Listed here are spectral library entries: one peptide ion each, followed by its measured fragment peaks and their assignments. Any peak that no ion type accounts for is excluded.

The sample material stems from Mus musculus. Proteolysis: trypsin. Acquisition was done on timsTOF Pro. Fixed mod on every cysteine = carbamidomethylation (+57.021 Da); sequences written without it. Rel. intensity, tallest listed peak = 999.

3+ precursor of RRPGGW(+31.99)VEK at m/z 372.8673
m_z:262.659 | rel_int:156 | id:b_5++
m_z:358.194 | rel_int:514 | id:y_3-NH3
m_z:421.230 | rel_int:384 | id:b_7++
m_z:471.748 | rel_int:923 | id:y_8-H2O++
m_z:485.749 | rel_int:961 | id:b_8++
m_z:524.304 | rel_int:271 | id:b_5
m_z:689.319 | rel_int:163 | id:y_6-H2O
m_z:707.341 | rel_int:177 | id:y_6
m_z:725.349 | rel_int:259 | id:b_6-NH3
m_z:742.382 | rel_int:999 | id:b_6
m_z:841.441 | rel_int:156 | id:b_7
P(correct): 0.90

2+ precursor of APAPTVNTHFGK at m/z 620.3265
m_z:351.202 | rel_int:42 | id:y_3
m_z:536.276 | rel_int:91 | id:y_10++
m_z:650.327 | rel_int:56 | id:int. PTVNTH
m_z:686.335 | rel_int:28 | id:y_6-NH3
m_z:703.350 | rel_int:145 | id:y_6
m_z:802.421 | rel_int:109 | id:y_7
m_z:885.445 | rel_int:41 | id:y_8-H2O
m_z:903.470 | rel_int:124 | id:y_8
m_z:982.507 | rel_int:101 | id:y_9-H2O
m_z:1000.522 | rel_int:999 | id:y_9
m_z:1053.535 | rel_int:49 | id:y_10-H2O
m_z:1071.561 | rel_int:214 | id:y_10
m_z:1168.623 | rel_int:237 | id:y_11
P(correct): 0.99